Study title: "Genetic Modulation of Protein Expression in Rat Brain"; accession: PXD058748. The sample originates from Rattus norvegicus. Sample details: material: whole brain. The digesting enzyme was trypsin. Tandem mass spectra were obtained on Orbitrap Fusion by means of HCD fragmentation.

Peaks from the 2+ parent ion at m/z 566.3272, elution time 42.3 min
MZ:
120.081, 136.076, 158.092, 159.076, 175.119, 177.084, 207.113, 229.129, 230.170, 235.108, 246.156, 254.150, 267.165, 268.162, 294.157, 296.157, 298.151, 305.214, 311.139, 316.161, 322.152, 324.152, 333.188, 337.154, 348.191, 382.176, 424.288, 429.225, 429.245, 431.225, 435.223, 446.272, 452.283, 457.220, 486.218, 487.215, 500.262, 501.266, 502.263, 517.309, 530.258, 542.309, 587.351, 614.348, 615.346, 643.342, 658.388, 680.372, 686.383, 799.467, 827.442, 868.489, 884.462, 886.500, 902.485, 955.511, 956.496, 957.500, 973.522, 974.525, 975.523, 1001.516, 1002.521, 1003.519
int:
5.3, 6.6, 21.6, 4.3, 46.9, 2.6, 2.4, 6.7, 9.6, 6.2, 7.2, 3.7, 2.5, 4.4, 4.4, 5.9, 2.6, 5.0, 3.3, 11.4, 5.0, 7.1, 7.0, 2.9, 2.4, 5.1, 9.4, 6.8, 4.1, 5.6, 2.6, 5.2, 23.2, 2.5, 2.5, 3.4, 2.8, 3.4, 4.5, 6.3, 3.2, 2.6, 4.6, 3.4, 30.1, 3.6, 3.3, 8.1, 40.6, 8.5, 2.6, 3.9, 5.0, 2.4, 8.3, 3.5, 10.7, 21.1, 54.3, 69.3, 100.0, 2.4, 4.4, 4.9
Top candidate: [TMTpro]-FYALSAR, firm, 99%
Modified residues: a TMTpro tag on the N-terminus; Theoretical neutral mass: 1130.6409 Da; Precursor error: -0.9 ppm; Intensity explained: 40%; Cleavages seen: 6 of 6; Stretches of unproven order: none
Marked peaks: 175.119 -> y1 | 686.383 -> b3 | 615.346 -> b2 | 452.283 -> b1 | 158.092 -> y1-NH3 | 316.161 -> y3-NH3 | 424.288 -> a1 | 799.467 -> b4 | 680.372 -> y6 | 246.156 -> y2 | 333.188 -> y3 | 229.129 -> y2-NH3 | 136.076 -> Imm-Y | 517.309 -> y5 | 120.081 -> Imm-F | 446.272 -> y4 | 305.214 -> tag ion | 587.351 -> a2 | 429.245 -> y4-NH3 | 868.489 -> b5-H2O | 658.388 -> a3 | 435.223 -> internal-YALS | 886.500 -> b5 | 348.191 -> internal-YAL